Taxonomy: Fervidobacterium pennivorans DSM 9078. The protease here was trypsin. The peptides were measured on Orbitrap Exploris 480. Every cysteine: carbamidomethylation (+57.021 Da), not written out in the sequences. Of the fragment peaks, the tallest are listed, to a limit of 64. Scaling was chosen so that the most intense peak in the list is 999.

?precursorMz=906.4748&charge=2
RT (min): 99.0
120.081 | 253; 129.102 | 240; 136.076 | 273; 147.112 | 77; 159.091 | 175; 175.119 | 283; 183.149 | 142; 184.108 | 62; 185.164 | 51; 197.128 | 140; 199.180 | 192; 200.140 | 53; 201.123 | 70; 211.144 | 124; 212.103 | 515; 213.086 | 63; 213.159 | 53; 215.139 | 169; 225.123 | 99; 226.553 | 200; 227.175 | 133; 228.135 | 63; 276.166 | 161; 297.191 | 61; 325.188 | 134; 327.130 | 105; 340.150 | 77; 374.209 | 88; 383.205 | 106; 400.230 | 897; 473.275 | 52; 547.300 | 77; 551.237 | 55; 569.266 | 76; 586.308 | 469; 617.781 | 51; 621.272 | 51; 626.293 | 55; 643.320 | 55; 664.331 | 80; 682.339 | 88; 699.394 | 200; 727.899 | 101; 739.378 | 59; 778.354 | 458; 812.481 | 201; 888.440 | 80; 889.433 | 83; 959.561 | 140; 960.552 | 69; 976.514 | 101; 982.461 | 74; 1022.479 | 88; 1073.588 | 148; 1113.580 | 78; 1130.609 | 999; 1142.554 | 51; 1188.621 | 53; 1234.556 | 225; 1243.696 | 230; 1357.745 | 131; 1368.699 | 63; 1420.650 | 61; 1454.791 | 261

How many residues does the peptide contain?
Residues: 15.

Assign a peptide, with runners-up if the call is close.
1) ELDPNIGNFLLWPQR	0.99

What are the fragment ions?
F immonium (120.081), W immonium (159.091), y1 (175.119), int. PN-CO (184.108), int. LL-CO (199.180), int. NI-CO (200.140), int. PN (212.103), int. DP (213.086), a2 (215.139), b2-H2O (225.123), int. LL (227.175), int. NI (228.135), int. PNI (325.188), int. DPN (327.130), b3-H2O (340.150), y3-NH3 (383.205), y3 (400.230), y4 (586.308), int. PNIGNF (643.320), b6-H2O (664.331), b6 (682.339), y5 (699.394), y12^2+ (727.899), y6 (812.481), b9-H2O (982.461), y8 (1073.588), y9-NH3 (1113.580), y9 (1130.609), y10 (1243.696), y11 (1357.745), y12 (1454.791)

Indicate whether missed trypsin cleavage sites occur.
None present.